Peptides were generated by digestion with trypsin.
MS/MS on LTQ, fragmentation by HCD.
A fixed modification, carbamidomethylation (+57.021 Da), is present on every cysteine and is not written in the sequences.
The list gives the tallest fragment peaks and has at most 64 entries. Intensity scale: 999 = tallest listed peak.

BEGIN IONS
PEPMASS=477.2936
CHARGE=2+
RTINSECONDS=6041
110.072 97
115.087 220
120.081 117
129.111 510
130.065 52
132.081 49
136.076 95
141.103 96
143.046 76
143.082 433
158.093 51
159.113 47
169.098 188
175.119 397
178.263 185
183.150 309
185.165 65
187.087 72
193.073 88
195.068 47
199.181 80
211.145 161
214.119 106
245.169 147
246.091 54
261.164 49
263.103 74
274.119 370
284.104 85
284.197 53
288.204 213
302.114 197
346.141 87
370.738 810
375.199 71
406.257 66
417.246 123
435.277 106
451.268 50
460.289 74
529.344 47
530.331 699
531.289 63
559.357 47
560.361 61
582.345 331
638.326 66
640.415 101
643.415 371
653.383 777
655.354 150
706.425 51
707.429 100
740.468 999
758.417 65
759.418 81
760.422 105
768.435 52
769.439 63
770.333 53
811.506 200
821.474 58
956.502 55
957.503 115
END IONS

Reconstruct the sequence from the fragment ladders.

The precursor sits at m/z 477.2936 with charge 2+, so the neutral mass is 952.573 Da.

The y ions, taken from the C-terminus, build up from water plus a proton (19.018):
y1 175.119: +156.101 = R
y2 288.204: +113.085 = L/I
y3 417.246: +129.042 = E
y4 530.331: +113.085 = L/I
y5 643.415: +113.084 = L/I
y6 740.468: +97.053 = P
y7 811.506: +71.038 = A
End of the y ladder to MH+: 142.07 = a mass that would fit A + A

The b series is read from the N-terminus and starts from a proton (1.007):
b2 143.082: +142.075 = a mass that would fit A + A
b3 214.119: +71.037 = A

Reading, N- to C-terminus: <142.075>APLLELR (unresolved stretches are given as masses). Each L may be isoleucine.

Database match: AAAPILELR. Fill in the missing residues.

142.075: AA, 142.074 by calculation
Whole peptide: calculated 952.571 Da, measured 952.573.

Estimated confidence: confident
Fragment assignments:
- y6, 740.468
- y6^2+, 370.738
- y4, 530.331
- b2, 143.082
- y1, 175.119
- y5, 643.415
- int(PI-28), 183.150
- a2, 115.087
- y2, 288.204
- y7, 811.506
- int(AP), 169.098
- int(PI), 211.145
- y3, 417.246
- b3, 214.119
- int(AP-28), 141.103
- y7^2+, 406.257
- y1-17, 158.093